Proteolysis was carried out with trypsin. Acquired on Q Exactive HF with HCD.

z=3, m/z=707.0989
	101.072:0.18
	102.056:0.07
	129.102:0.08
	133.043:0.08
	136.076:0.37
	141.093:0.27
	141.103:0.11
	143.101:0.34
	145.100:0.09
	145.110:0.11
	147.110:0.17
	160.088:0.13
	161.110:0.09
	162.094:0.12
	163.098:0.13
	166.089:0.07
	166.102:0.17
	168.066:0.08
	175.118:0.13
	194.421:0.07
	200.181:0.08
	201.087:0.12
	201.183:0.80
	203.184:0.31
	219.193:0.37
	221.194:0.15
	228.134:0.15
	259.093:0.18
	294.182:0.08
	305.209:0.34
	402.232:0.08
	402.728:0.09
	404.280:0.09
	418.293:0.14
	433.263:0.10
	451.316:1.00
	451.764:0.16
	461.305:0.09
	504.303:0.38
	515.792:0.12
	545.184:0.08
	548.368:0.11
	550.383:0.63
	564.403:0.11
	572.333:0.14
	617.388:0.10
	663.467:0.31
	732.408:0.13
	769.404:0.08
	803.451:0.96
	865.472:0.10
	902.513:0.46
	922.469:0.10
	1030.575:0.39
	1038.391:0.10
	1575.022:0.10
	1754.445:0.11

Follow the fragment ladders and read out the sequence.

A precursor at m/z 707.0989 with charge 3+ means a neutral mass of 2118.275 Da.

y series read C-terminus first; origin at water plus a proton (19.018):
y1 451.316: +432.298 = K(+304.21)
y2 550.383: +99.067 = V
y3 663.467: +113.084 = L/I
From the last y ion to the whole peptide (MH+): 1455.82 = a stretch of undetermined residues

b series, read from the N-terminus, beginning at a proton (1.007):
b ion 433.263: +432.256 = a gap, perhaps Q, or A + G, after taking off the terminal +304.21
b ion 504.303: +71.040 = A
b ion 617.388: +113.085 = L/I
b ion 732.408: +115.020 = tentatively D
b ion 803.451: +71.043 = A
b ion 902.513: +99.062 = V
b ion 1030.575: +128.062 = Q

The complement of y 663.467 lies 426.25 from b 1030.575: a stretch of undetermined residues

The steps fix {432.256}AL{115.020}AVQ{426.25}LVK(itraq8), where a mass stands for residues that they leave open. I and L are not distinguished.

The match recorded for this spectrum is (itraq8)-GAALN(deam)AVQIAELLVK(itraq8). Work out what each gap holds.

432.256: (itraq8)-GA, 432.264 by calculation
115.020: N(deam), 115.027 by calculation
426.25: IAEL, 426.248 by calculation
Peptide mass: 2118.287 Da (calculated).

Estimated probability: 99%
Identified fragments: {"imm(Q)": 101.07, "imm(E)": 102.06, "cleaved tag": 305.21, "b2": 433.26, "y1": 451.32, "b3": 504.30, "y2": 550.38, "b4": 617.39, "y3": 663.47, "b5": 732.41, "b6": 803.45, "b7": 902.51, "b8": 1030.58}